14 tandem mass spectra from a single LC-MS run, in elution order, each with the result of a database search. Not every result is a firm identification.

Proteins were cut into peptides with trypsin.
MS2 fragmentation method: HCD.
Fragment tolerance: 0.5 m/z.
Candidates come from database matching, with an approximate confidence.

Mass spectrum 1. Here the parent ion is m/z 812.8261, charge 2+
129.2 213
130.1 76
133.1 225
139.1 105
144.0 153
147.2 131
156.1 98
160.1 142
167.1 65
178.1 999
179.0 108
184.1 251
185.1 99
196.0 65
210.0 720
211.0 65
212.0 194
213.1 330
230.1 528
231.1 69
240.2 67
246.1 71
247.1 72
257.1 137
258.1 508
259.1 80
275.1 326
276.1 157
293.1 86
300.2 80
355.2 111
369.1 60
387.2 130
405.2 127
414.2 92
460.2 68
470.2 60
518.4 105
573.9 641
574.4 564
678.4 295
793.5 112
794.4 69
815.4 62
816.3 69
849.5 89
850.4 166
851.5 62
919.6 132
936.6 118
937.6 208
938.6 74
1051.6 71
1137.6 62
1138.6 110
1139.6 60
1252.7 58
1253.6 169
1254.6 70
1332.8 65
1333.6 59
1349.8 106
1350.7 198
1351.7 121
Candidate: C(cam)NPDSNSGNC(cam)IEEK isolated at M+1
P(correct): 0.60
Lower-ranked matches: C(cam)NPDSNSGN(deam)C(cam)IEEK 0.35
Either deamidation, or the instrument picked a heavier isotope.
Interpreted peaks under the best match:
129.2	y1-18
133.1	a1
147.2	y1
247.1	a2
257.1	b2-18
258.1	b2-17
275.1	b2
355.2	b3-17
387.2	y3-18
405.2	y3
470.2	b4-17
518.4	y4
574.4	b5
678.4	y5
815.4	b8-17
849.5	y7
936.6	y8
1137.6	y10
1252.7	y11
1349.8	y12

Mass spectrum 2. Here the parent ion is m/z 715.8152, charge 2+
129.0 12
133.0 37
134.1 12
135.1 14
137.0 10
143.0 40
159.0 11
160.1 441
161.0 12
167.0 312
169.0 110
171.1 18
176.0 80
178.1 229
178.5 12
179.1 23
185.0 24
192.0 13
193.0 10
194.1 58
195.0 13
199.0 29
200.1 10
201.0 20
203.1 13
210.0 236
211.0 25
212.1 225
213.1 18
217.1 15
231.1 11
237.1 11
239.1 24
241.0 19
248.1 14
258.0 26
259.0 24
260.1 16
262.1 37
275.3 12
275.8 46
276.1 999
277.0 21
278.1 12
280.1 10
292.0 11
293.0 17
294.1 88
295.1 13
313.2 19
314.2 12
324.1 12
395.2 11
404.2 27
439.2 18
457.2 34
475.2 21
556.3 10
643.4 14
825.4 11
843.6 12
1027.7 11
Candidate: DC(cam)QALEASVHTEA
P(correct): 0.99
PTMs: carbamidomethylation on C2; Calculated monoisotopic mass: 1429.6144 Da; Precursor error: +1.0 ppm; Cleavages seen: 3 of 12; Residues the ladder does not order: D1-C2, L5-A13
Interpreted peaks:
258.0	b2-18
276.1	b2
404.2	b3
475.2	b4

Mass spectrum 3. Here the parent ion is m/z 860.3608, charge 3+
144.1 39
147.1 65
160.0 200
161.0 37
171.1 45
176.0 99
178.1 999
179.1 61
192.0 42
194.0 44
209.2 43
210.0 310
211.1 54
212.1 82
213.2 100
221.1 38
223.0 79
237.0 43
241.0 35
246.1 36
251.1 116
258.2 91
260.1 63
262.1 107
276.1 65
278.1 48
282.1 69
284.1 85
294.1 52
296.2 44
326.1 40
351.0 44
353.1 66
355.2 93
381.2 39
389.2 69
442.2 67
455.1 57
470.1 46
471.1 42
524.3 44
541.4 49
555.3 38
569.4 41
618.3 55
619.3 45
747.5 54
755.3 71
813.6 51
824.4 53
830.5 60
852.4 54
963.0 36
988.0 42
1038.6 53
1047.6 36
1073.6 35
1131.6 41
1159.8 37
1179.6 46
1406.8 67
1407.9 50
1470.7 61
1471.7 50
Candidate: (cam)-TPDAVDGC(cam)HVSC(cam)SELM(ox)ENDIEK
P(correct): 0.35
Interpreted peaks:
147.1	y1
258.2	y2-18
262.1	b5-18(2+)
276.1	y2
353.1	b3-18
389.2	y3
442.2	b4
541.4	b5
555.3	b10(2+)
618.3	y5
747.5	y6
1038.6	b18(2+)
1470.7	y12
1471.7	y12 13C

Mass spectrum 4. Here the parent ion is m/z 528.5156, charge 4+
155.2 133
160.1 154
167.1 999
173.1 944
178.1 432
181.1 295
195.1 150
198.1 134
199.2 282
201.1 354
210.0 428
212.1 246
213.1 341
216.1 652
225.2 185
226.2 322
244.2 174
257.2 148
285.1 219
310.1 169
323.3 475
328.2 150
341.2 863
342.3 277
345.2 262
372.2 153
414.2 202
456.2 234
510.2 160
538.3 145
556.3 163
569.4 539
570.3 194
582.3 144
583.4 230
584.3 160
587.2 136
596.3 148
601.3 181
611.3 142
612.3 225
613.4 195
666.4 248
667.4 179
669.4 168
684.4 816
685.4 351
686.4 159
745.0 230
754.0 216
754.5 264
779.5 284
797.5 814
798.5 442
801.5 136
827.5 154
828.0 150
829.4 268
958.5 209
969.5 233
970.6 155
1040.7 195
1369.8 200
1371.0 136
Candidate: LSQEFHSLEDKLDLDH(cam)K
P(correct): 0.75
Interpreted peaks:
173.1	a2
201.1	b2
323.3	y2-18
341.2	y2
456.2	y3
569.4	y4
570.3	y4 13C
587.2	b5-18
684.4	y5
745.0	y12-18(2+)
754.0	y12(2+)
779.5	y6-18
797.5	y6
798.5	y6 13C
827.5	y13(2+)
829.4	b7
1369.8	y11
1371.0	y11 13C

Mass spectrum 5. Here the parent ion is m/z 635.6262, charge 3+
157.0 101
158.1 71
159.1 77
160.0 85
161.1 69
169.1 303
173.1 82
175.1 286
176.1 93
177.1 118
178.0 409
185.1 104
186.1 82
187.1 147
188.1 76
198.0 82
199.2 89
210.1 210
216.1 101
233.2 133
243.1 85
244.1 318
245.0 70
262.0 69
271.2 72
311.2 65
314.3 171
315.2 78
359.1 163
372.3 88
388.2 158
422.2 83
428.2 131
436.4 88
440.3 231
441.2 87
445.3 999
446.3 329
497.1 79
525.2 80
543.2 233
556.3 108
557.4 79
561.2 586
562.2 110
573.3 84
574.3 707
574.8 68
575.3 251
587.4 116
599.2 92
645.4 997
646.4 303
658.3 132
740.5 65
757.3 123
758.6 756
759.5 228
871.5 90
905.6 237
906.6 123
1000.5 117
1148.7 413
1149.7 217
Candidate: (cam)-ADDSDPVGGEFLAEGGGVR
P(correct): 0.60
Lower-ranked matches: ADD(cam)SDPVGGEFLAEGGGVR 0.05
The site of the modification is ambiguous.
Interpreted peaks under the best match:
175.1	y1
216.1	a2
244.1	b2
314.3	y3-17
359.1	b3
388.2	y4
428.2	b4-18 or y5-17
436.4	b9(2+)
445.3	y5
543.2	b5-18
556.3	y6-18
561.2	b5
562.2	b5 13C
574.3	y6
645.4	y7
646.4	y7 13C
658.3	b6
740.5	y8-18
757.3	b7
758.6	y8
871.5	b9
905.6	y9
906.6	y9 13C
1000.5	b10
1148.7	y12
1149.7	y12 13C

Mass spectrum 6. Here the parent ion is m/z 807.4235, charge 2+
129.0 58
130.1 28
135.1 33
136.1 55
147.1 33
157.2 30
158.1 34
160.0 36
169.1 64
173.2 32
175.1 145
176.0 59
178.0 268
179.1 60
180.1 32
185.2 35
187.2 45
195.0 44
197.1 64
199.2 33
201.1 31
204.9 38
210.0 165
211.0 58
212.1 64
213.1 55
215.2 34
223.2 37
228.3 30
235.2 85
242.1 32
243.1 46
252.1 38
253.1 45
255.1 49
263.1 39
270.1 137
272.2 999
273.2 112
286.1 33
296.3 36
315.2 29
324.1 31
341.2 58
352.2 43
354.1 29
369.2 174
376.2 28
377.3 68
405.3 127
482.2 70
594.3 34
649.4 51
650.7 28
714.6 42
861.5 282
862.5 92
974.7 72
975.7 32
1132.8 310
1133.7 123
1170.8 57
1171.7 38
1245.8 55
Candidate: (cam)-DPVIPGIHPFPDPR
P(correct): 0.25
Lower-ranked matches: D(cam)PVIPGIHPFPDPR 0.05
The site of the modification is ambiguous.
Interpreted peaks under the best match:
157.2	y1-18
158.1	y1-17
175.1	y1
242.1	a2
252.1	b2-18
255.1	y2-17
270.1	b2
272.2	y2
341.2	a3
369.2	b3
482.2	b4
1132.8	y10
1133.7	y10 13C

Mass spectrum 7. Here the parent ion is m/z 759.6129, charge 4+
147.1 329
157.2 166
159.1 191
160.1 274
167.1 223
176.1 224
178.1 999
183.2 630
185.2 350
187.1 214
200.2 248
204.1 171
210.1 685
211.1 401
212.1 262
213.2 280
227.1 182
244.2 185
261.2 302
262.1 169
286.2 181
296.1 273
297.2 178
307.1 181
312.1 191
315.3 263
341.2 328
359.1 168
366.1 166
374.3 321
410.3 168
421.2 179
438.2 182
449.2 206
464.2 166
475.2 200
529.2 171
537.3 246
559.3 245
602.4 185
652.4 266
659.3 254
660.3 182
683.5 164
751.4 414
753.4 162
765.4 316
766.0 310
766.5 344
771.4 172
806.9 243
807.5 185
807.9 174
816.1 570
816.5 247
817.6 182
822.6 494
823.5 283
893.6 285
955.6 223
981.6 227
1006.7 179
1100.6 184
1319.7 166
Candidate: PIAGYKEPAC(cam)DDPDTEQAALAAVDYINK
P(correct): 0.99
PTMs: carbamidomethylation on C10; Calculated monoisotopic mass: 3034.4230 Da; Precursor error: -0.2 ppm; Cleavages seen: 12 of 27; Residues the ladder does not order: P1-A9, C10-D12, P13-D14, E16-L20
Interpreted peaks:
147.1	y1
183.2	a2
244.2	y2-17
261.2	y2
374.3	y3
464.2	b9(2+)
537.3	y4
652.4	y5
659.3	b12(2+)
751.4	y6
765.4	b14(2+)
806.9	b15-18(2+)
816.1	b15(2+)
822.6	y7
823.5	y7 13C
893.6	y8
1006.7	y9 or b19-18(2+)

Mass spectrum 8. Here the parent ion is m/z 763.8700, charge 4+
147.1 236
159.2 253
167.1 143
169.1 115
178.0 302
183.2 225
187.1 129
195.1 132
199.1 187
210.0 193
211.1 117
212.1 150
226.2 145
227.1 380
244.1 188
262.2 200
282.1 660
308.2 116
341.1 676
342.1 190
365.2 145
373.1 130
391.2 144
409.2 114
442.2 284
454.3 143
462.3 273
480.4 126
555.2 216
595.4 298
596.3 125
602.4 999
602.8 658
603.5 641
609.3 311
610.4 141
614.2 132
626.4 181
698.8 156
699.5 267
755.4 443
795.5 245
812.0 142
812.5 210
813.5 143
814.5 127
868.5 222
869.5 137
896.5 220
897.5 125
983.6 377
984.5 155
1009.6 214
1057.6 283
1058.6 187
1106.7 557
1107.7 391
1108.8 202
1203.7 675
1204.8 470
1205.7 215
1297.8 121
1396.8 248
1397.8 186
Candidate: SH(cam)C(cam)IAEIDKDAVPENLPPLTADFAEDK
P(correct): 0.40
Lower-ranked matches: (cam)-SHC(cam)IAEIDKDAVPENLPPLTADFAEDK 0.35
The site of the modification is ambiguous.
Interpreted peaks under the best match:
147.1	y1
262.2	y2
282.1	b2
391.2	y3
442.2	b3
462.3	y4
555.2	b4
602.4	y11(2+)
609.3	y5
610.4	y5 13C
626.4	b5
755.4	b6
795.5	y7
812.0	b14(2+)
868.5	b7
869.5	b7 13C
896.5	y8
897.5	y8 13C
983.6	b8
984.5	b8 13C
1009.6	y9
1106.7	y10
1107.7	y10 13C
1203.7	y11
1204.8	y11 13C

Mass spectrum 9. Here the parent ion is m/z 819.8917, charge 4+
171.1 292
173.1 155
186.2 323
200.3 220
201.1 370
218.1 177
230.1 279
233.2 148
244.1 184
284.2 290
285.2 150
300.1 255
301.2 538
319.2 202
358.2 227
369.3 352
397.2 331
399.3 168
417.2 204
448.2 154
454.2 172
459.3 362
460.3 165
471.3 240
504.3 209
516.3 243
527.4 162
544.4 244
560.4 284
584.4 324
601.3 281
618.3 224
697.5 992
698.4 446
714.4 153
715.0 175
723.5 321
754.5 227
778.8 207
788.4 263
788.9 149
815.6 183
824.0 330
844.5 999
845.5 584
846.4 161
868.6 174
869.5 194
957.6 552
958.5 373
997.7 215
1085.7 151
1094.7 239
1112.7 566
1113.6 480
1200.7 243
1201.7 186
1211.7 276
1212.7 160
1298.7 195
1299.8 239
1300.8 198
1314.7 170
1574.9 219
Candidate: MILGWWRDQIQDLEVLSGSDSMPMNEPK isolated at M+1
P(correct): 0.80
Interpreted peaks:
244.1	y2
301.2	b5(2+)
358.2	b3
397.2	b4-18
601.3	b5
618.3	y5
714.4	b11(2+)
1299.8	b10
1300.8	b10 13C

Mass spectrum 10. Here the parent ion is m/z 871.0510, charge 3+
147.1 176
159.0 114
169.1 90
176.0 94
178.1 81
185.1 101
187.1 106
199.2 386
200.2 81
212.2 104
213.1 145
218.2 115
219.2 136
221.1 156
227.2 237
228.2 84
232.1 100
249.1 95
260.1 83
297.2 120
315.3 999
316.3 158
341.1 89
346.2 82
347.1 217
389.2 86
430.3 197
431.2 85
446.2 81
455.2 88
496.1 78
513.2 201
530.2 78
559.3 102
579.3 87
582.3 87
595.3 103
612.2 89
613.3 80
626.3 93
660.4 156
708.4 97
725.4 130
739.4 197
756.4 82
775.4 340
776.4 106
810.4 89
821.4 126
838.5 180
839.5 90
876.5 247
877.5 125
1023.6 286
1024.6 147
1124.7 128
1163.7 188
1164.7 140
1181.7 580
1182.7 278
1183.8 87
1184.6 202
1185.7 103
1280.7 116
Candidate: not identified

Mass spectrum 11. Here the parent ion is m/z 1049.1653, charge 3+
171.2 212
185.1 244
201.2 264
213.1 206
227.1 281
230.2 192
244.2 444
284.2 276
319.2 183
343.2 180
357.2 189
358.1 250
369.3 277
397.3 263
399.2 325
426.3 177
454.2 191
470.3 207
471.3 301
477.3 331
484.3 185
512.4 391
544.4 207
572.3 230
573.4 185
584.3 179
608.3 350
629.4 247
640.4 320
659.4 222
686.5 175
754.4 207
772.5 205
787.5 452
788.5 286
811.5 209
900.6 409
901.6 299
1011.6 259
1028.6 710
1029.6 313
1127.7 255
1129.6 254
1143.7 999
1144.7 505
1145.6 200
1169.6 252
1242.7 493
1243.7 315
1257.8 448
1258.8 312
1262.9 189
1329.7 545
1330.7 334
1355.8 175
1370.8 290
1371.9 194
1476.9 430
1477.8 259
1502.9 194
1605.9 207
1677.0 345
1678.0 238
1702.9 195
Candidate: KDPEGLFLQDNIVAEFSVDEN(-nh3)GHMSATAK
P(correct): 0.70
Interpreted peaks:
171.2	b3(2+)
201.2	y2-17
244.2	b2
319.2	y3
470.3	b4
477.3	y5
572.3	y11(2+) or b10(2+)
608.3	y6
629.4	b11(2+)
640.4	b6
787.5	b7
788.5	b7 13C
900.6	b8
901.6	b8 13C
1011.6	b9-17 or y10-17
1028.6	b9 or y10
1143.7	b10 or y11
1242.7	y12
1243.7	y12 13C
1257.8	b11
1258.8	b11 13C
1329.7	y13
1330.7	y13 13C
1370.8	b12
1371.9	b12 13C
1476.9	y14
1477.8	y14 13C
1605.9	y15
1677.0	y16
1678.0	y16 13C

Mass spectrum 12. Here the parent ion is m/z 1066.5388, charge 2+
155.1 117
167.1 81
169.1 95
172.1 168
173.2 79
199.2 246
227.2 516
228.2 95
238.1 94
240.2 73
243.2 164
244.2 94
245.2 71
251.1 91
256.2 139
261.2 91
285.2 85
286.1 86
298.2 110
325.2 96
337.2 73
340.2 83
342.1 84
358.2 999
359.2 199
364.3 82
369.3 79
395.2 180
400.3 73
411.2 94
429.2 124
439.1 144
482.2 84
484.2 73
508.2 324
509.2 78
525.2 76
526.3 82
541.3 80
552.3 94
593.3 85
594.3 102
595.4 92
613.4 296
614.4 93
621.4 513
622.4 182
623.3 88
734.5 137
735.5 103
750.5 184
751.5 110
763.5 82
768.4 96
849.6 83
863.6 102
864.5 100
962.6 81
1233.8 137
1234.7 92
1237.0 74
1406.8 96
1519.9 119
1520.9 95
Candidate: GNLGDTVELPC(cam)HLLPSAPEI
P(correct): 0.90
PTMs: carbamidomethylation on C11; Calculated monoisotopic mass: 2131.0620 Da; Precursor error: +0.5 ppm; Cleavages seen: 9 of 19; Residues the ladder does not order: G1-N2, D5-L9, P10-L13, P15-S16, E19-I20
Interpreted peaks:
155.1	b2-17
172.1	b2
243.2	y2-18
261.2	y2
285.2	b3
325.2	b4-17
340.2	y3-18
342.1	b4
358.2	y3
359.2	y3 13C
429.2	y4
541.3	b6-17
613.4	y6
614.4	y6 13C
768.4	b8-18
1233.8	y11
1234.7	y11 13C
1406.8	b13

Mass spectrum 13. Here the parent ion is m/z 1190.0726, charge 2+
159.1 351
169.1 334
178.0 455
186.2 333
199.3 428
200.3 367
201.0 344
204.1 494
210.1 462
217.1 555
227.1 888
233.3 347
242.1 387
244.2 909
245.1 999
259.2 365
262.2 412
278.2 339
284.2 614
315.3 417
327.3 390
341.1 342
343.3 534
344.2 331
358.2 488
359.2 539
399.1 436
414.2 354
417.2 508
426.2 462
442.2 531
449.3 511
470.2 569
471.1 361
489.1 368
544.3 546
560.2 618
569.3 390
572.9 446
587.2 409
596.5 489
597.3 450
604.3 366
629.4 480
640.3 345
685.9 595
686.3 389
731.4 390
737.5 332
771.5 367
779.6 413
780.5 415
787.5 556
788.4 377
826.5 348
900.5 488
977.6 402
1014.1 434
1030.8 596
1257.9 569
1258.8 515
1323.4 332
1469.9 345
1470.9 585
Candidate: KDPEGLFLQDNIVAEFSVDEN
P(correct): 0.99
PTMs: none; Calculated monoisotopic mass: 2378.1278 Da; Precursor error: +1.2 ppm; Cleavages seen: 8 of 20; Residues the ladder does not order: K1-D2, G5-L6, Q9-V13, A14-D19, E20-N21
Interpreted peaks:
227.1	b2-17
244.2	b2
262.2	y2
341.1	b3
470.2	b4
640.3	b6
787.5	b7
900.5	b8
1469.9	b13

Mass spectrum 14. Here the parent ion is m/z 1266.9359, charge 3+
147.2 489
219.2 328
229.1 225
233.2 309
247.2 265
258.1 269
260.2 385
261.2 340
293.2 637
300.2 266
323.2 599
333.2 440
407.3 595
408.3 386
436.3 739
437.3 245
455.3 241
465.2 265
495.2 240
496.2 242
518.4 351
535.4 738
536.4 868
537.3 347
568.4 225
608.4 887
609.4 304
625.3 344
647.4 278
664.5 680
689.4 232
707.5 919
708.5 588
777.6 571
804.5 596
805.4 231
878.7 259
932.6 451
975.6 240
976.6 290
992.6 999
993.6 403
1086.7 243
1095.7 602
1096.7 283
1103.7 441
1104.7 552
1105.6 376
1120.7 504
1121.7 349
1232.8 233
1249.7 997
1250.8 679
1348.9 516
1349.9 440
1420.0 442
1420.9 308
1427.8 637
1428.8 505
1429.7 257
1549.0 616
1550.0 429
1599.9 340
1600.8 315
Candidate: ATPPQIVN(-nh3)GDQYC(cam)GDYELFVEAVEQNTLQEFLK
P(correct): 0.60
Lower-ranked matches: ATPPQIVNGDQ(-nh3)YC(cam)GDYELFVEAVEQNTLQEFLK 0.10
The site of the modification is ambiguous.
Interpreted peaks under the best match:
147.2	y1
260.2	y2
407.3	y3
495.2	b5
536.4	y4
537.3	y4 13C
608.4	b6
609.4	b6 13C
647.4	y5-17
664.5	y5
689.4	b7-18
707.5	b7
777.6	y6
804.5	b8
805.4	b8 13C
878.7	y7
975.6	y8-17
976.6	b10
992.6	y8
993.6	y8 13C
1086.7	b11-18
1104.7	b11
1105.6	b11 13C
1120.7	y9
1121.7	y9 13C
1232.8	y10-17
1249.7	y10
1250.8	y10 13C
1420.0	y12
1420.9	y12 13C
1427.8	b13
1428.8	b13 13C
1549.0	y13
1550.0	y13 13C
1599.9	b15
1600.8	b15 13C